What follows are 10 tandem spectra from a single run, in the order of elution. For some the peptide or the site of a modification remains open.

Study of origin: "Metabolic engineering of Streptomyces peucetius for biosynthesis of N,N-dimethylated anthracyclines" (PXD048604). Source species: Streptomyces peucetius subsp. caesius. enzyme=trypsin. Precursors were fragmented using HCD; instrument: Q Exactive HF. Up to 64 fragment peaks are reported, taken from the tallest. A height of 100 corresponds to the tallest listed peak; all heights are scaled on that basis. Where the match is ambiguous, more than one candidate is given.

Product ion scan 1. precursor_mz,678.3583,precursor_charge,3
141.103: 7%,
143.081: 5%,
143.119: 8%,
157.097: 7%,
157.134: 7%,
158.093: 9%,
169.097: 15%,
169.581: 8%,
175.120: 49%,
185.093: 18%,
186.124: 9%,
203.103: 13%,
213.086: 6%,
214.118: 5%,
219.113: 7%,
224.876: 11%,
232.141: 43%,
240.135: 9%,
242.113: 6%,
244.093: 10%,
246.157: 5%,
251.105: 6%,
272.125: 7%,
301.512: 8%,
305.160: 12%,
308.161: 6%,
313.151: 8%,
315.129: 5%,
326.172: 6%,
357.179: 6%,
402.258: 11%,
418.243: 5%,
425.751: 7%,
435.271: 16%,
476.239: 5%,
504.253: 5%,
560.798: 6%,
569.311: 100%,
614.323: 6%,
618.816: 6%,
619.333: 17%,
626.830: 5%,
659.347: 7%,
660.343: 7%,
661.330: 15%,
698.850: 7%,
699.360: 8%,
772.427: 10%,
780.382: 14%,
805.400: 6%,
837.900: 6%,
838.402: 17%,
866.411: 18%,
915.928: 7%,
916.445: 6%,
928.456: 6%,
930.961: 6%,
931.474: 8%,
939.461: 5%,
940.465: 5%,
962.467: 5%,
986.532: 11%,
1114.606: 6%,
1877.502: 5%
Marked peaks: nothing assigned
Best match: no reliable match

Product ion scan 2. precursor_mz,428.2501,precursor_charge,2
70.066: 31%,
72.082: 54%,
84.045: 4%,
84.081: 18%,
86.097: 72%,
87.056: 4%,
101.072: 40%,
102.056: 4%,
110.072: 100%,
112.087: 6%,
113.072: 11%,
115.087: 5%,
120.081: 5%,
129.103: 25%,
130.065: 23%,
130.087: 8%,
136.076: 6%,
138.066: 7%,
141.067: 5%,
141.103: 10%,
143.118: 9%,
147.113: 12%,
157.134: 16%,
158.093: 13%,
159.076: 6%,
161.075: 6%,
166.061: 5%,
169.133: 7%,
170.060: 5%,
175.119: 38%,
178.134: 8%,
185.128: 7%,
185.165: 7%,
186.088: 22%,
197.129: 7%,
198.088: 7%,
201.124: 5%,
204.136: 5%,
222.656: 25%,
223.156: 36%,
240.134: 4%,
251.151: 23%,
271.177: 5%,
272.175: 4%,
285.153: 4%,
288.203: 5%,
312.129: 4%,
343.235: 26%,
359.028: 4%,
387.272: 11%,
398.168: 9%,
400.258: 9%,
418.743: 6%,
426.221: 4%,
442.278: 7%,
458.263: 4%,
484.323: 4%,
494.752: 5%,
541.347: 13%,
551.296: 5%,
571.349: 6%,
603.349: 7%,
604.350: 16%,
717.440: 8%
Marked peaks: nothing assigned
Best match: unknown

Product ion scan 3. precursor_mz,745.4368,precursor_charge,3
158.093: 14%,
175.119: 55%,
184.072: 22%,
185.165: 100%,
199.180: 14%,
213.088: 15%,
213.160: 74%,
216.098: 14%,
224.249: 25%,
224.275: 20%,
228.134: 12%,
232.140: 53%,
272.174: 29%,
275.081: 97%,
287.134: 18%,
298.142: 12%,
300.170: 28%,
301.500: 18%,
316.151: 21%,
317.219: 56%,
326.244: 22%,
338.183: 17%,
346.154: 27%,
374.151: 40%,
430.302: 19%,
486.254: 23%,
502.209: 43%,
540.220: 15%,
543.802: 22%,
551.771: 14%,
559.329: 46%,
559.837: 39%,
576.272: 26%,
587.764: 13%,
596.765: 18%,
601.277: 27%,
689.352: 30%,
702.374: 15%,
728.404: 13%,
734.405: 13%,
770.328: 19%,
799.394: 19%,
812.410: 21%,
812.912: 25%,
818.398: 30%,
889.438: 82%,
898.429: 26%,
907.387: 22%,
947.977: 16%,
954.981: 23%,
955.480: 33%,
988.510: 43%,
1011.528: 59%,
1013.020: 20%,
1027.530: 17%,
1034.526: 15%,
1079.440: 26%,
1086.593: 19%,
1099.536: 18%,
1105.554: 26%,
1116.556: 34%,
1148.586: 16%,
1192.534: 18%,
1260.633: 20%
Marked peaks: nothing assigned
Best match: unidentified

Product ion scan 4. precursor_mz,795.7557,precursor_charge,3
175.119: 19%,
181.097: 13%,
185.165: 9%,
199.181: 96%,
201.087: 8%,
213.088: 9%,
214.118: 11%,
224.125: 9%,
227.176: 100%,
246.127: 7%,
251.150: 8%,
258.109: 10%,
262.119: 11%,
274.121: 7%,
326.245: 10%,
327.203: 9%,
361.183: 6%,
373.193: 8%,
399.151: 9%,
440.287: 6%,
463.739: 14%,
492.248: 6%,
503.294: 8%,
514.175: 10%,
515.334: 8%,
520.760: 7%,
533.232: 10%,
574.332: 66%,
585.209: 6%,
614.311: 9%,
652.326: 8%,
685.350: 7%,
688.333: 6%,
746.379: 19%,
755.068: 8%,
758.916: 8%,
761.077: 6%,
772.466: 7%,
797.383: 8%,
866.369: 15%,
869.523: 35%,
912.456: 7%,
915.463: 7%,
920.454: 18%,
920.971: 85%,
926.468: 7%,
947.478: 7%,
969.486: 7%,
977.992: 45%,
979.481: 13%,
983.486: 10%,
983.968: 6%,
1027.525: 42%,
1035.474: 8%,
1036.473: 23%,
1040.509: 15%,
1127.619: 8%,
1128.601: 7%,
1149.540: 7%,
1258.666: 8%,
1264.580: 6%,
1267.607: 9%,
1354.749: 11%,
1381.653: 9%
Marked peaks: nothing assigned
Best match: unidentified

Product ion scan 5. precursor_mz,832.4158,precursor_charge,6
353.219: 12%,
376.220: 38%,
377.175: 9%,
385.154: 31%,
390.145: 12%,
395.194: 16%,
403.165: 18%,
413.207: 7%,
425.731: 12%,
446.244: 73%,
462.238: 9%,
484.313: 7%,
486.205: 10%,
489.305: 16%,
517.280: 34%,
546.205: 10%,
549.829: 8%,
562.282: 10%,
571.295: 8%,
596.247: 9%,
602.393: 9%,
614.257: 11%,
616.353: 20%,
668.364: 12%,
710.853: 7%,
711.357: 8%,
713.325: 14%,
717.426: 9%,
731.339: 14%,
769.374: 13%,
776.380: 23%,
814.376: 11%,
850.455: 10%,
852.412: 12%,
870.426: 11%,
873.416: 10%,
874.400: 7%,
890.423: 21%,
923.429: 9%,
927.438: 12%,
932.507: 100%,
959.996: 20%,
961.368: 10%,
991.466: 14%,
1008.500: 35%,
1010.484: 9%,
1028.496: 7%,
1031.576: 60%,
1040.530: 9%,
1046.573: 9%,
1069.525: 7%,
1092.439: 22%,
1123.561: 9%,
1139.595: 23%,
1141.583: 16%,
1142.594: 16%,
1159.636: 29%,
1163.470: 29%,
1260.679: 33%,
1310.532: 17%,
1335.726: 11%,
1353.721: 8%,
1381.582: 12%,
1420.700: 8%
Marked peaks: nothing assigned
Best match: no reliable match

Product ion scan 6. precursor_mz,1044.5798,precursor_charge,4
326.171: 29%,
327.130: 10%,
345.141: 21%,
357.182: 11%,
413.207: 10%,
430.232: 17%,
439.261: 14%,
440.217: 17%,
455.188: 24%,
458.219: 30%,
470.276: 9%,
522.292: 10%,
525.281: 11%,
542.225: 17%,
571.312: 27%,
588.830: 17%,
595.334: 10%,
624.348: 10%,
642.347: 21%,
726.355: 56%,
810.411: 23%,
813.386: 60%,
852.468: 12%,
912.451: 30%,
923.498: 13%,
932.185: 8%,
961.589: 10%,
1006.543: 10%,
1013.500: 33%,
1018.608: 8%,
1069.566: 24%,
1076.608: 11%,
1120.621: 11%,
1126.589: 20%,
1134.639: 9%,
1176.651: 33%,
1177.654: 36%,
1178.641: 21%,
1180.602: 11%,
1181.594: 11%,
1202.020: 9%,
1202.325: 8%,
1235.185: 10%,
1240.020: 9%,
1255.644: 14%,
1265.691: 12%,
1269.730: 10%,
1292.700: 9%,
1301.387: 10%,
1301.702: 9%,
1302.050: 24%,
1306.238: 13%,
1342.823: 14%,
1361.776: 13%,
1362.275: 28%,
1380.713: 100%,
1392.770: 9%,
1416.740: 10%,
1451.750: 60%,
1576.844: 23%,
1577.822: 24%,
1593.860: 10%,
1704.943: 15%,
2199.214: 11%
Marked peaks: nothing assigned
Best match: none found

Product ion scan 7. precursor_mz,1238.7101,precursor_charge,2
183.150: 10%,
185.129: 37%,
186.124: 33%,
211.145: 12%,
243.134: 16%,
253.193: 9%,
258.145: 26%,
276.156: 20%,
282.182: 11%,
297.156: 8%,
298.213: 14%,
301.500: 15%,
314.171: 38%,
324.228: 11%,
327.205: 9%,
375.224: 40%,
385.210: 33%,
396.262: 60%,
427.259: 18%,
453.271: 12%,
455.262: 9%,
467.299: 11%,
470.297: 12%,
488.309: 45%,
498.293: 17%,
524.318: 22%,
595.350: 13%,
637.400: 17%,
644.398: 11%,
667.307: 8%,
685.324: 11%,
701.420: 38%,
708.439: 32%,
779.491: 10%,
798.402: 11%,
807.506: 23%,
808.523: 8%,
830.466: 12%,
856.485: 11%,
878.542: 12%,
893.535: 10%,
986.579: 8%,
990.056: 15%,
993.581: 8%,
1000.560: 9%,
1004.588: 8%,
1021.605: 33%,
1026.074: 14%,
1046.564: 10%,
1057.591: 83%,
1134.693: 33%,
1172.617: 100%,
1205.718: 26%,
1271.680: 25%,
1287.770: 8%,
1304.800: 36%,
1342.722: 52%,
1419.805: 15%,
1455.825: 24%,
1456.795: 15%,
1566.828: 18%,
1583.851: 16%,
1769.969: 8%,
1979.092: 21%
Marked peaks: nothing assigned
Best match: unidentified

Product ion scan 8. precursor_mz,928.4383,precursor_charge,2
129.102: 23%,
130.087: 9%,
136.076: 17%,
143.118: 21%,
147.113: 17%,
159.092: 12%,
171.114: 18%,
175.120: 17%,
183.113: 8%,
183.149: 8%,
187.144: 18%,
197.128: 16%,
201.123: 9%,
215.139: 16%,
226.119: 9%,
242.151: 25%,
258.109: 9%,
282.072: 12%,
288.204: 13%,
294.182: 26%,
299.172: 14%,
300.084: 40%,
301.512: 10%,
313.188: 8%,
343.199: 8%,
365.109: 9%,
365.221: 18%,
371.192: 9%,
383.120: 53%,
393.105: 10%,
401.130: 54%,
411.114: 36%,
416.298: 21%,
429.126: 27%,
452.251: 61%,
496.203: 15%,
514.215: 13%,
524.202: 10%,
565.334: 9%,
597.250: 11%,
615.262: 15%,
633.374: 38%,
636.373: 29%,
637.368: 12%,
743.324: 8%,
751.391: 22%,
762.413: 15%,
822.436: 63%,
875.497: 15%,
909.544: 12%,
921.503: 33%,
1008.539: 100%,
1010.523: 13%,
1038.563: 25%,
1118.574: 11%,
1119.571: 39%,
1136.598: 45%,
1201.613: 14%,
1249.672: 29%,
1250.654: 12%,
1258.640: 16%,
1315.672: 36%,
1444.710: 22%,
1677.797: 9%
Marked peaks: nothing assigned
Best match: no peptide assigned
Part of the spectrum fits: AVAGLEGGYYIEPTIFR/2 at m/z 928.48, with b2 171.114, y1 175.120, b3 242.151, b4 299.172, y5 633.374, y6 762.413, y7 875.497, y8 1038.563, y10 1258.640, y11 1315.672, y12 1444.710

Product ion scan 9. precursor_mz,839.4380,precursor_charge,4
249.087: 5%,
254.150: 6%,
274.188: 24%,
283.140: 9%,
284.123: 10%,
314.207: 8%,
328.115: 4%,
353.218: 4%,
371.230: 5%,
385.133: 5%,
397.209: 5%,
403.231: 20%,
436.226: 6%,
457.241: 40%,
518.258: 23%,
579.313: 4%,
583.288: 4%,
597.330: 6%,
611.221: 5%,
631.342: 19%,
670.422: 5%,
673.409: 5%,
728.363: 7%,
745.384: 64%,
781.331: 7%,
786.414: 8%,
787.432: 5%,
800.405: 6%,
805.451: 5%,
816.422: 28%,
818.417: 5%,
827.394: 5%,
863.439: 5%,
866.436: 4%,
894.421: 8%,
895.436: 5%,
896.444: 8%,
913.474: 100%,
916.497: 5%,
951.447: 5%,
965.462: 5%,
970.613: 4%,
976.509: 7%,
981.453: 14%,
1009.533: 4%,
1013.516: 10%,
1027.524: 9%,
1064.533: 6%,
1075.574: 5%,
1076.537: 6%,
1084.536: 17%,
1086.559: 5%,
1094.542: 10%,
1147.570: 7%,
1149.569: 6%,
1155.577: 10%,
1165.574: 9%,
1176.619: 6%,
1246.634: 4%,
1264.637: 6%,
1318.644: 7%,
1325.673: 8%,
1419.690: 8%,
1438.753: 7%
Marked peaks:
371.230 y3-H2O
436.226 b9²⁺
597.330 y5
800.405 b8
1013.516 b11
1064.533 y21²⁺
1325.673 y13
1438.753 y14
Best match: ARGLAMAEAAAITETGMSAILGGEADTVVAHLEK (60%); alternatively other (40%)

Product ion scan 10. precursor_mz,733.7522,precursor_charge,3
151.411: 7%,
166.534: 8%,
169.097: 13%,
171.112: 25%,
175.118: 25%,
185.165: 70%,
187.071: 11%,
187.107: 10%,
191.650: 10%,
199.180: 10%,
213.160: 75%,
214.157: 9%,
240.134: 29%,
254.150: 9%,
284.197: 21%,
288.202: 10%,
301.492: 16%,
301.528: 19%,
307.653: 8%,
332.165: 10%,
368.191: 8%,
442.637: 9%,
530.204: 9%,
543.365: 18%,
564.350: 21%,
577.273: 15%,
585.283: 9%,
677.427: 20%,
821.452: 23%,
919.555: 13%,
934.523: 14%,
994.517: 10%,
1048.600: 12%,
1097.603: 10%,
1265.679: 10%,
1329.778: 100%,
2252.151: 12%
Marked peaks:
169.097 internal-PA
171.112 internal-AV
175.118 y1
185.165 a2
213.160 b2
284.197 b3
288.202 y2
564.350 y4
677.427 y5
919.555 y7
1048.600 y8
1329.778 y11
Best match: VLAVDDEKPALEELLYLLR (99%)